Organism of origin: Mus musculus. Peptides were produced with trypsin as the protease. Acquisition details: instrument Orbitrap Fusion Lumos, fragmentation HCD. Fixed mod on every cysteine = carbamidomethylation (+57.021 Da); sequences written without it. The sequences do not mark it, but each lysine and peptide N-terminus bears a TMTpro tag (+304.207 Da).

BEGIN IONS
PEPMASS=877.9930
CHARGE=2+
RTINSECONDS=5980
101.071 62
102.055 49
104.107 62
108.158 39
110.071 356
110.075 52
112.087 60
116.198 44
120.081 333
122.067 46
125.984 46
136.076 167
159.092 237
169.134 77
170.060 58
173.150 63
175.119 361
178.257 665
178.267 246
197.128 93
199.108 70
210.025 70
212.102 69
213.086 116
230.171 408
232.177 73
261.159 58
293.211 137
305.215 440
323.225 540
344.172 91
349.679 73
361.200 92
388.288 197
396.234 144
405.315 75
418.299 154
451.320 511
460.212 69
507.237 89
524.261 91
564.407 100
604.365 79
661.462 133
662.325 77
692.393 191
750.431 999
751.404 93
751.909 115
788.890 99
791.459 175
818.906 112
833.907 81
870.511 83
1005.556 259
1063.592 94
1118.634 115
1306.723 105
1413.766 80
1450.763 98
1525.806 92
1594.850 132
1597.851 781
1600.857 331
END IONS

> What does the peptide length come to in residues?
It has 13 residues.

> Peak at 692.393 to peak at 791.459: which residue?
A difference of 99.066 is observed; it matches valine (V), residue mass 99.068.

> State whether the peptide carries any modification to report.
No, there is none to report.

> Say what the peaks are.
y5 750.431
whole tag 305.215
y1 175.119
b8 1005.556
imm(W) 159.092
b5 692.393
b6 791.459
imm(Y) 136.076
b9 1118.634
y11 1306.723
y8 1063.592
y2 361.200
y2-NH3 344.172
y3 524.261
y3-NH3 507.237
imm(R-NH3) 112.087

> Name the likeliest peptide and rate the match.
GSGSVVVDLLYWR (99%)